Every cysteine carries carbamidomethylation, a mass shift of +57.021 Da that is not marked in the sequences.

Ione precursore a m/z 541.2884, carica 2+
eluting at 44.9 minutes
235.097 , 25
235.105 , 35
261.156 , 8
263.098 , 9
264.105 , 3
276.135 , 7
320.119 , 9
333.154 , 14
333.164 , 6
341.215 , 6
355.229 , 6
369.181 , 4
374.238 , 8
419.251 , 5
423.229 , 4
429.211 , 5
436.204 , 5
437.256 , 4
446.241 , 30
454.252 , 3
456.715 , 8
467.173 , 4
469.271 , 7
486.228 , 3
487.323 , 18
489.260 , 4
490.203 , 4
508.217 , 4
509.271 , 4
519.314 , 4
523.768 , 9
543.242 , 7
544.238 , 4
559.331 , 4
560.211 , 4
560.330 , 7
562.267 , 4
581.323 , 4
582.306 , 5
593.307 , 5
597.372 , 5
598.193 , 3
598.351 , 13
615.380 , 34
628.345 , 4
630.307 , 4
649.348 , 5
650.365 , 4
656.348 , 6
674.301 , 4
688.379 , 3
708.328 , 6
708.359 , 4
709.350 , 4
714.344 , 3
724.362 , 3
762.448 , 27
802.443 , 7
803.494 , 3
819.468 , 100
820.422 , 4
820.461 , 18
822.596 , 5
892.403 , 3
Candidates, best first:
- DFGFQLLNK: 0.65
- DFGFQILNK: 0.30
Explained peaks for the leading candidate: a2+ 235.11, y2+ 261.16, b2+ 263.10, int. FQ 276.14, b3+ 320.12, int. GFQ 333.15, int. LLN 341.22, y3+ 374.24, int. GFQL 446.24, int. QLLN 469.27, y4+ 487.32, y5-NH3+ 598.35, y5+ 615.38, b6+ 708.33, y6+ 762.45, y7-NH3+ 802.44, y7+ 819.47

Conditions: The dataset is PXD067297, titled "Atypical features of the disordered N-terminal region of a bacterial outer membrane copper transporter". Organism: Caulobacter vibrioides NA1000. Sample details: strain: NA1000; medium: PYE. Digestion was done with trypsin. Acquisition was done on timsTOF Pro.